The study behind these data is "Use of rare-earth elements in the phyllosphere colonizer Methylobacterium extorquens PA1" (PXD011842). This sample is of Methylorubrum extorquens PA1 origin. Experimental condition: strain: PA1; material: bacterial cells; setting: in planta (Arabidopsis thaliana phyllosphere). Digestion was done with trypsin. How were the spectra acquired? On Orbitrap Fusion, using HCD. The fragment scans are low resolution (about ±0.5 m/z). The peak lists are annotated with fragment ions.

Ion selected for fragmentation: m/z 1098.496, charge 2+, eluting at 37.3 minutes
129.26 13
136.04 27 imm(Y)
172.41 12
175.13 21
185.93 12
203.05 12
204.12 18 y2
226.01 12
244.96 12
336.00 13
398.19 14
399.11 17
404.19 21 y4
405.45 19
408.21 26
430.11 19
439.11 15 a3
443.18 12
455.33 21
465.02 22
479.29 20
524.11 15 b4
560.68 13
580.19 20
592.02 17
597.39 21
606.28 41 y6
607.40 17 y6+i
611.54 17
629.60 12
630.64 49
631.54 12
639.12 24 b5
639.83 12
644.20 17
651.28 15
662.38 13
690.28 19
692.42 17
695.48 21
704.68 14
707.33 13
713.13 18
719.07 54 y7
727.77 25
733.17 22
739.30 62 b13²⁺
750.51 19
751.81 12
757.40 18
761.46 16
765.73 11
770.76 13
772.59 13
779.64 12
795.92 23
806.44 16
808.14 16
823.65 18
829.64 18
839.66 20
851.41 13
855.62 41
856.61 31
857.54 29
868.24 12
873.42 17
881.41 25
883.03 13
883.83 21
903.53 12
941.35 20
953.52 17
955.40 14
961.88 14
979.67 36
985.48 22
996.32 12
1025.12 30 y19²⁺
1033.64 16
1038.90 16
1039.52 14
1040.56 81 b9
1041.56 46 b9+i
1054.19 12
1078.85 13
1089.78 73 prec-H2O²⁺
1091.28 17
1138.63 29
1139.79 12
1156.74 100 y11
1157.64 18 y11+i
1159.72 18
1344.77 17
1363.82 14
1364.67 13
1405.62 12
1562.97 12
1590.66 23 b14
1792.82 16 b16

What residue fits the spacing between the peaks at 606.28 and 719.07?
For a gap of 112.79, the match is leucine or isoleucine (L/I), with residue mass 113.08.

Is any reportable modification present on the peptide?
No modifications to list.

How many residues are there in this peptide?
Its length is 20 residues.

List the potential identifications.
FYRGDTGNEPPENLSDEAGK
Match confidence: 0.99

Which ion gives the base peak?
The peak at m/z 1156.74 comes from y11, that is, the last 11 residues (PPENLSDEAGK), charge 1+.

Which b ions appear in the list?
b4, b5, b9, b13, b14 and b16.

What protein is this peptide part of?
MxaD protein (mxaD, Q49142), residues 133 to 152; number of other genes with the same peptide: 2.

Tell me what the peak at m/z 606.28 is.
The annotation at m/z 606.28 is y6, which stands for the last 6 residues (SDEAGK), charge 1+.